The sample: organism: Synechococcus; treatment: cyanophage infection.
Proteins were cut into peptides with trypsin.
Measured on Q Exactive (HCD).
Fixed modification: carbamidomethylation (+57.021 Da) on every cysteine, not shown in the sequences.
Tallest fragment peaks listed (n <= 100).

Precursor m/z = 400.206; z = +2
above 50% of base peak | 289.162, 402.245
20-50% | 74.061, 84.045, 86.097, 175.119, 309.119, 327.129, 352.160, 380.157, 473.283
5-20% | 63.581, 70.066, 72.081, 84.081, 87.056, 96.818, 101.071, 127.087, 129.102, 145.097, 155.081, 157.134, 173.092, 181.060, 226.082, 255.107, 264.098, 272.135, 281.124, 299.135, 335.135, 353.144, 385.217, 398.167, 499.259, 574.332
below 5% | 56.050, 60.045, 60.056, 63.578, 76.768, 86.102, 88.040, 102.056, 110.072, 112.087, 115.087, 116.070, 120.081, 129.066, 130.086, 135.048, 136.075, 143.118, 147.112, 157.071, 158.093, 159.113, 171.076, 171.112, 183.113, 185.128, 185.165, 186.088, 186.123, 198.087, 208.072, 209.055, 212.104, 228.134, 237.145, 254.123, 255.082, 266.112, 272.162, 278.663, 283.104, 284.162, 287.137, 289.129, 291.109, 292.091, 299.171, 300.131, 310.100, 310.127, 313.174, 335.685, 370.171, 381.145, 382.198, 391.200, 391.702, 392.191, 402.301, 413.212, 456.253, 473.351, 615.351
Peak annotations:
y1: 175.119
y2: 289.162
y3: 402.245
y4: 473.283
y4^2: 237.145
y5: 574.332
b2: 226.082
b3: 327.129
b4: 398.167
y1-17: 158.093
y2-17: 272.135
y3-17: 385.217
y4-17: 456.253
y5-18^2: 278.663
y6-18^2: 335.685
b2-18: 208.072
b2-17: 209.055
b3-18: 309.119
b3-17: 310.100
b4-18: 380.157
a1: 84.045
a2: 198.087
a3: 299.135
a4: 370.171
parent-18^2: 391.200
internal TA-28: 145.097
internal TA-18: 155.081
internal AI-28: 157.134
internal TA: 173.092
internal AI: 185.128
internal IN: 228.134
internal NTA: 287.137
internal AIN: 299.171
immonium T: 74.061
immonium L/I: 86.097
immonium N: 87.056
immonium Q: 101.071
immonium R-17: 112.087
Match: (pyro)-QNTAINR
Certainty: firm
Lower-ranked matches: none close
Modifications: cyclisation to pyroglutamate on the N-terminus; Formula: C32H54N12O12; Theoretical neutral mass: 798.3984 Da; Observed mass: 798.397 Da; Order not shown by the fragments: Q1-N2